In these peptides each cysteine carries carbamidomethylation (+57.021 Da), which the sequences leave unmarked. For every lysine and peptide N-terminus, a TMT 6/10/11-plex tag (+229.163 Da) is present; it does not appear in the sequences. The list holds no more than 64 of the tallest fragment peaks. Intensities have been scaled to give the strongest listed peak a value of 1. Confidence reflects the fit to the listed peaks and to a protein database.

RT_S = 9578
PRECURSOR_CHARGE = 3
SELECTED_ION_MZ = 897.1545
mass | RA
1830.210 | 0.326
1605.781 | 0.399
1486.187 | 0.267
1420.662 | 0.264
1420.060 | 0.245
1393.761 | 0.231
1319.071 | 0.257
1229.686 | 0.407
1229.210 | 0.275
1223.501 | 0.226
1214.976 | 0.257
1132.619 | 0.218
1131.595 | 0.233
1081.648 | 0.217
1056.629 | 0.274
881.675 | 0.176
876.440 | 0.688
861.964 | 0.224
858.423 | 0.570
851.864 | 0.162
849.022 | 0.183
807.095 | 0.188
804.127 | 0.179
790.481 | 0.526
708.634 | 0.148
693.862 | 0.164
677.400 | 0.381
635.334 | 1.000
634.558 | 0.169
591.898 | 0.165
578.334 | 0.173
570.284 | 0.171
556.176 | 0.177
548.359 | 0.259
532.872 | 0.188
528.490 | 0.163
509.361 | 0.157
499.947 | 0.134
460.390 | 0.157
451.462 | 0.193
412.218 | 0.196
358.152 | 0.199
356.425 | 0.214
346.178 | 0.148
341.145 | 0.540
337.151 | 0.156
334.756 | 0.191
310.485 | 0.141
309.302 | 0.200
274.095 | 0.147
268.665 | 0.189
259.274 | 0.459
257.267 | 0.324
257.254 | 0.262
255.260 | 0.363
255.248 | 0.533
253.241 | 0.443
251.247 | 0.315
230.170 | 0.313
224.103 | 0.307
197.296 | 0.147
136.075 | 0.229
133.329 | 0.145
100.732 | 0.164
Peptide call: GGFGSPGSIAASEIPDQVIEATK (prob. 90%)
Formula: C113[13C]8H195N27[15N]2O39 | Calculated mass: 2688.4376 Da | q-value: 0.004 | Species: Mytilus galloprovincialis | Measured neutral mass: 2688.442 Da | Order not shown by the fragments: G1-S5, P6-S8, I9-A11, S12-I14, P15-V18, A21-K23
Assignments:
- y3, 548.36
- y4, 677.40
- y5, 790.48
- y9, 1229.69
- b5, 635.33
- b8, 876.44
- b11, 1131.60
- b8-H2O, 858.42
- internal PDQ, 341.15
- tag ion, 230.17

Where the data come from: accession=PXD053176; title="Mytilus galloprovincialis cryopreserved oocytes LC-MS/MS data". Taxon: Mytilus galloprovincialis. Recorded for this sample: material: oocytes; multiplexed conditions: seawater control, DMSO 1.5 M, ethylene glycol 1.5 M, each cryoprotectant with flash freezing or monitored slow freezing; fraction: 4. Proteins were cut into peptides with trypsin. Instrument = LTQ Orbitrap Elite.